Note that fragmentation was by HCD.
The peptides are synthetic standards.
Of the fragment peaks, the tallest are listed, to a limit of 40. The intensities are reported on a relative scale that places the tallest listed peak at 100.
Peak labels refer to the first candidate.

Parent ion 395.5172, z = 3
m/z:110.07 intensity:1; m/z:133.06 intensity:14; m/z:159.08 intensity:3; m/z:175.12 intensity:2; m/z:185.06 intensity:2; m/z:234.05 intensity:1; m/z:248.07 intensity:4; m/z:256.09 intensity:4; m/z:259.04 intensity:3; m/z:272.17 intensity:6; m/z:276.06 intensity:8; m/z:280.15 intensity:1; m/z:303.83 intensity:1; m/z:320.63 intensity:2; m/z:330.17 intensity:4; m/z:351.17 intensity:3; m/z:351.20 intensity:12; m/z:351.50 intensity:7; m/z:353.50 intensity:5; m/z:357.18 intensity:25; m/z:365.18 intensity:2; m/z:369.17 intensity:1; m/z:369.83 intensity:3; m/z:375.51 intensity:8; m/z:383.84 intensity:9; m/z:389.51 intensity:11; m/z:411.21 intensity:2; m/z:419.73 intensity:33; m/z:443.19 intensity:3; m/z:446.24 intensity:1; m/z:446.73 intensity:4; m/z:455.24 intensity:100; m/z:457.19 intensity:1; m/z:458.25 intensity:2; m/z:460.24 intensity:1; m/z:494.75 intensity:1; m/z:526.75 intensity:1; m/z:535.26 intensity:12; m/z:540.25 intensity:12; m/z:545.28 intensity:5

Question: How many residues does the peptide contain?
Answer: Residues: 9.

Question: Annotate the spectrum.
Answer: 455.24 y(7)++, 419.73 y(6)++, 357.18 y(8)+++, 351.20 y(5)++, 535.26 y(8)++, 389.51 precursor-H2O+++, 276.06 b(2), 272.17 y(2), 545.28 y(4), 248.07 a(2), 446.73 y(7)-NH3++, 320.63 b(5)++, 411.21 y(6)-NH3++, 458.25 y(3), 175.12 y(1), 110.07 immonium H, 457.19 b(7)++, 526.75 y(8)-NH3++, 280.15 y(6)+++, 446.24 y(7)-H2O++, 303.83 y(7)+++

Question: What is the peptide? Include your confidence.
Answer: DC(cam)AHRSWPR
Confidence: 99%
Also possible: -